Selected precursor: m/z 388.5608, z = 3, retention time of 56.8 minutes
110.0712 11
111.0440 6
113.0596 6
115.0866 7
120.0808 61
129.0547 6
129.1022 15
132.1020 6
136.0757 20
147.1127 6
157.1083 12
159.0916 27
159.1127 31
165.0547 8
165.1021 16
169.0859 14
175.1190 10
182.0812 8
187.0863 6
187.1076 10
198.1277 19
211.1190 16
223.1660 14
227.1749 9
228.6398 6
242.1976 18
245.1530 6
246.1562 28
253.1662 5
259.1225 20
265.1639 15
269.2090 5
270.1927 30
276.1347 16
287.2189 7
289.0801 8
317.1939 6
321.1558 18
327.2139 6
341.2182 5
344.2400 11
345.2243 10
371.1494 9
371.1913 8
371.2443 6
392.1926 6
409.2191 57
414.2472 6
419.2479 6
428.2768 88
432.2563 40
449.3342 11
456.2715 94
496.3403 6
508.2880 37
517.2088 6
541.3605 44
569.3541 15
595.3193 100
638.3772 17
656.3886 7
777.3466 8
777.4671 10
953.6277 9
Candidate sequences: {"RLWISVARY": "confident, 99%"}
Chemical formula: C55H86N16O12
Monoisotopic mass: 1162.6611 Da
Error: -0.5 ppm
Cleavages seen: 6 of 8
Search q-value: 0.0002
From protein: 116 kDa U5 small nuclear ribonucleoprotein component (EFTUD2, Q15029)
Position in protein: 529-537
Residues the ladder does not order: R1-L2, A7-R8
Fragment annotation:
  136.0757 immonium Y
  159.0916 immonium W
  159.1127 SV-CO internal
  182.0812 y1
  187.1076 SV internal
  228.6398 b3²⁺
  242.1976 a2
  253.1662 b2-NH3
  270.1927 b2
  321.1558 y2-NH3
  327.2139 VAR internal
  392.1926 y3-NH3
  409.2191 y3
  414.2472 SVAR internal
  428.2768 a3
  456.2715 b3
  508.2880 y4
  541.3605 a4
  569.3541 b4
  595.3193 y5
  638.3772 b5-H2O
  656.3886 b5

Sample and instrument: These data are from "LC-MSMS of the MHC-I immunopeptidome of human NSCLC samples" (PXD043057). The sample derives from Homo sapiens. Experimental condition: material: lung tumor tissue; clinical group: non-small cell lung carcinoma; extract: MHC class I immunoprecipitation (W6/32), eluted peptides. The peptides were measured without protease digestion. MS/MS acquired on orbitrap.